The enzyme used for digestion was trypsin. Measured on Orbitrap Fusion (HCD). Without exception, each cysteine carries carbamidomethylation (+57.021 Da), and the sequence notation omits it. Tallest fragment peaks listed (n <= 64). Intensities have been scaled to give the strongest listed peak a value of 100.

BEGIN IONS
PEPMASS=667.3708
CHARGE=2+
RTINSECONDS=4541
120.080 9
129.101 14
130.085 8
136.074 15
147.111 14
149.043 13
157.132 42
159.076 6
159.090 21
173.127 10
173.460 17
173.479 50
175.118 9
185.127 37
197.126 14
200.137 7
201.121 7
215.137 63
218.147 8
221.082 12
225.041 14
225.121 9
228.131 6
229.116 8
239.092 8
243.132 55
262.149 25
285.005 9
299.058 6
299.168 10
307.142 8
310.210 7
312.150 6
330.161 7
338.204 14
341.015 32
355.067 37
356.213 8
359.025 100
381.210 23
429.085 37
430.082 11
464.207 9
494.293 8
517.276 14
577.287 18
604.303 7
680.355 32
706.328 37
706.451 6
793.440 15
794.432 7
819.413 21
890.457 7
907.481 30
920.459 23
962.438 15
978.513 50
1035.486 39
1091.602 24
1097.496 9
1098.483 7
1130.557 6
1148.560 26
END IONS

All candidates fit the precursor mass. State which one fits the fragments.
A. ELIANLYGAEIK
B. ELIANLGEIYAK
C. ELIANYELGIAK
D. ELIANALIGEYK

The peptide is ELIANLGEIYAK (B).

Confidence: secure
Fragment annotation: {"y1-H2O": 129.101, "y1-NH3": 130.085, "immonium Y": 136.074, "y1": 147.111, "y2-H2O": 200.137, "y2-NH3": 201.121, "a2": 215.137, "y2": 218.147, "b2-H2O": 225.121, "b2": 243.132, "int. IAN": 299.168, "b3-H2O": 338.204, "b3": 356.213, "y3": 381.210, "y4": 494.293, "y6": 680.355, "y7": 793.440, "y8-NH3": 890.457, "y8": 907.481, "y9": 978.513, "y10": 1091.602}
Likely interfering peptide: ALLDTLELSDSR, 2+, precursor 666.85. Ions: y1 175.118, b2 185.127, y2 262.149, y4 464.207, y5 577.287, y6 706.328, y7 819.413, y8 920.459, y9 1035.486